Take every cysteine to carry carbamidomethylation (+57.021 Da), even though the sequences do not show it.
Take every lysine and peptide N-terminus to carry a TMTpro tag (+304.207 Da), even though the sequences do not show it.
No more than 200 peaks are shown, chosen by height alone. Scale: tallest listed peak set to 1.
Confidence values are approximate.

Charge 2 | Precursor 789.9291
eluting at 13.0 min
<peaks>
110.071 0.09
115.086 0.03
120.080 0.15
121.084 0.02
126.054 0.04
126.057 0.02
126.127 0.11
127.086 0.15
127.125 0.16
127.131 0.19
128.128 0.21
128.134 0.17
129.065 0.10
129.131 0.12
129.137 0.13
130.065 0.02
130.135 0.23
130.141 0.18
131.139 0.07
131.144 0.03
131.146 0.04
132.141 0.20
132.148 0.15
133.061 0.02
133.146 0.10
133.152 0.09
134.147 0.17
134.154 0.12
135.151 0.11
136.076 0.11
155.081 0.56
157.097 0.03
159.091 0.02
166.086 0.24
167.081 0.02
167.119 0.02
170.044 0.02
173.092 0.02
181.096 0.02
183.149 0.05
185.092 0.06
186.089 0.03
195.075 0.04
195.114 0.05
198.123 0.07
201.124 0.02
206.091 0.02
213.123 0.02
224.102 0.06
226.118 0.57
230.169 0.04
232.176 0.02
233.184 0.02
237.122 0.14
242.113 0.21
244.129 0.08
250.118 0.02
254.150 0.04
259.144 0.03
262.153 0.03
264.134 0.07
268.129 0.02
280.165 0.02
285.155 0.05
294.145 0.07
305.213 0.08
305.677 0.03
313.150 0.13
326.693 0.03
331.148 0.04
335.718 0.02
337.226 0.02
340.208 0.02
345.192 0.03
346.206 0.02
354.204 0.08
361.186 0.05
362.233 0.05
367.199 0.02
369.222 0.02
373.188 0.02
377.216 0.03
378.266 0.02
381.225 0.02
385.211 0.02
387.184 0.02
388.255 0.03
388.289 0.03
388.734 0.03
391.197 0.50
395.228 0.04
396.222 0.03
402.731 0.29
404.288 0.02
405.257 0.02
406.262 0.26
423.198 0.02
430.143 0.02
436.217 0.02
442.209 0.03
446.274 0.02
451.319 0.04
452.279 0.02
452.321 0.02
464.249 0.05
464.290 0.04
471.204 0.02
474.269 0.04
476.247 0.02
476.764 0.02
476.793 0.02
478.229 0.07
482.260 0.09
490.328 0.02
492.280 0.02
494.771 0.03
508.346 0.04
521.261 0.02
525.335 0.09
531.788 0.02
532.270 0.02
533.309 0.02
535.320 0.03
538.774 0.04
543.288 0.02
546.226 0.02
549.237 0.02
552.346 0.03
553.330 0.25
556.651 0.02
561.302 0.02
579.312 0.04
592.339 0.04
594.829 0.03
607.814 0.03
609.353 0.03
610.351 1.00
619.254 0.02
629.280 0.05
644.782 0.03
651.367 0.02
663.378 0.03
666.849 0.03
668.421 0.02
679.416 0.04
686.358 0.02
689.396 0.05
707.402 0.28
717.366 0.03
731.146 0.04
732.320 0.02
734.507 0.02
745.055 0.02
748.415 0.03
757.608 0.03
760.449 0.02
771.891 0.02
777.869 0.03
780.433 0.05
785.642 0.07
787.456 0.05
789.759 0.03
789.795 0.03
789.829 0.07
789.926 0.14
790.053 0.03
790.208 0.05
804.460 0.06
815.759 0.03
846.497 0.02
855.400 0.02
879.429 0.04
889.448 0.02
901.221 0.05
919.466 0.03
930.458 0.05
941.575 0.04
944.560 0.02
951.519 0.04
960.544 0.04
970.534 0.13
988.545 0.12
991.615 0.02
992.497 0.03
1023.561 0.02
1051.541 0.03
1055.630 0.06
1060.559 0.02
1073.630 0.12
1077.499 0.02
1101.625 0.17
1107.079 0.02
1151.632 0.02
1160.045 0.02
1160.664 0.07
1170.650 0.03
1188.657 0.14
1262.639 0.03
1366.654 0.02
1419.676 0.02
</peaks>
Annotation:
166.09,y1
237.12,y2
294.15,y3
391.20,y4
478.23,y5
406.26,b1
553.33,b2
610.35,b3
707.40,b4
804.46,b5
988.55,b7
1101.63,b8
1188.66,b9
373.19,y4-H2O
535.32,b2-H2O
592.34,b3-H2O
689.40,b4-H2O
970.53,b7-H2O
1170.65,b9-H2O
378.27,a1
525.34,a2
960.54,a7
1073.63,a8
1160.66,a9
789.93,parent 2+
127.09,internal GP-CO
129.07,internal GA
155.08,internal GP
157.10,internal PS-CO
167.08,internal PS-H2O
167.12,internal PP-CO
185.09,internal PS
195.11,internal PP
201.12,internal SL
224.10,internal SPG-H2O
226.12,internal PGA
242.11,internal SPG
313.15,internal SPGA
395.23,internal PPSL
482.26,internal PPSLS
492.28,internal PPPSL
579.31,internal PPPSLS
120.08,F immonium
305.21,intact tag
126.13,reporter
127.13,reporter
127.13,reporter
128.13,reporter
128.13,reporter
129.13,reporter
129.14,reporter
130.14,reporter
130.14,reporter
131.14,reporter
131.14,reporter
131.15,reporter
132.14,reporter
132.15,reporter
133.15,reporter
133.15,reporter
134.15,reporter
134.15,reporter
135.15,reporter
121.08,F immonium 13C
Peptide call: TFGPPPSLSPGAF
Estimated confidence: 99%
Modifications: only the fixed ones; Elemental formula: C69[13C]7H112N14[15N]2O20; Calculated mass: 1577.8414 Da; Bond coverage: 11 of 12; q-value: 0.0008; Species: Homo sapiens

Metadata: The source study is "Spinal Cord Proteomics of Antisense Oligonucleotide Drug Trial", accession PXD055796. Sampled organism(s): Homo sapiens. Conditions of this sample: run type: fraction series; material: spinal cord tissue; extract: high-pH reversed-phase peptide fraction; fraction: 06. The peptides come from proteins digested with trypsin. The measurements used Orbitrap Astral as the mass spectrometer and HCD for fragmentation.